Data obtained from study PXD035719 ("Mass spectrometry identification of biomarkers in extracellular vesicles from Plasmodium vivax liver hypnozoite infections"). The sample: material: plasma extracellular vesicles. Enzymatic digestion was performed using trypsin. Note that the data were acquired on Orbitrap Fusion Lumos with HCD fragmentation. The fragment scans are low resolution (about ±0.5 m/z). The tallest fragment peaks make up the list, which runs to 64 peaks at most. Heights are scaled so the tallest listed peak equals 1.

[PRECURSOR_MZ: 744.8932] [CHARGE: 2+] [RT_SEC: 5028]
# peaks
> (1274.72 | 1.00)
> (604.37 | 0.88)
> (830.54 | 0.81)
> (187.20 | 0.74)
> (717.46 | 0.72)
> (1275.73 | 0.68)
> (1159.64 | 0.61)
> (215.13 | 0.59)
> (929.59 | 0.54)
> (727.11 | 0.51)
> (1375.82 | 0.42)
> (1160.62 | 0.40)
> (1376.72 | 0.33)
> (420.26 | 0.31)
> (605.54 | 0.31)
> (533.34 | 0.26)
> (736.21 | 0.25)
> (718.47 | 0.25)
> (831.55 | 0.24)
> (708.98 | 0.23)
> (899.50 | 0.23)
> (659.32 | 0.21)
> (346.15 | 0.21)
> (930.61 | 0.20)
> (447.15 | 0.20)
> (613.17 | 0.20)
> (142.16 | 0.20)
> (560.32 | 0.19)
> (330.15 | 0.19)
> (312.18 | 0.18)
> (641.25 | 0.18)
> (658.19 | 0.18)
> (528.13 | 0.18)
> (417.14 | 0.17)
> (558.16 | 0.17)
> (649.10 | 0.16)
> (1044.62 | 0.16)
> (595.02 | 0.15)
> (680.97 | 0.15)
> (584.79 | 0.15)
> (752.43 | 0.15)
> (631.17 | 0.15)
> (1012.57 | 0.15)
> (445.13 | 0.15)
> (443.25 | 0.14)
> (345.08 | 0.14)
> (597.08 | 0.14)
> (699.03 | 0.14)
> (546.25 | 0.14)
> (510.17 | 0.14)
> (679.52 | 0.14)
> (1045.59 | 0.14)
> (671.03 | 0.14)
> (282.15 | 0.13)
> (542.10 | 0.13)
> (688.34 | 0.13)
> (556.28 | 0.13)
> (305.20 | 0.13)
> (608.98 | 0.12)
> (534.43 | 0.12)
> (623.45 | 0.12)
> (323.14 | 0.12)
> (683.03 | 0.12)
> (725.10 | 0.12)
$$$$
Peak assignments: y3 (305.20), y4 (420.26), y5 (533.34), y6 (604.37), y7 (717.46), y8 (830.54), y9 (929.59), y10 (1044.62), y11 (1159.64), y12 (1274.72), y13 (1375.82), y13++ (688.34), b2 (215.13), b3 (330.15), b4 (445.13), b5 (560.32), b6 (659.32), b3-H2O (312.18), b6-H2O (641.25), a2 (187.20), a4 (417.14), precursor-H2O++ (736.21), y5 M+1 (534.43), y6 M+1 (605.54), y7 M+1 (718.47), y8 M+1 (831.55), y9 M+1 (930.61), y11 M+1 (1160.62), y12 M+1 (1275.73), y13 M+1 (1376.72)
What it could be:
- ITDN(+0.98)DVLIAIDSAK | confident
PTMs: deamidation on N4
Monoisotopic mass: 1487.7719 Da
Matched intensity: 67%
Neutral mass: 1487.772 Da
Residues whose order the peaks leave open: S12-K14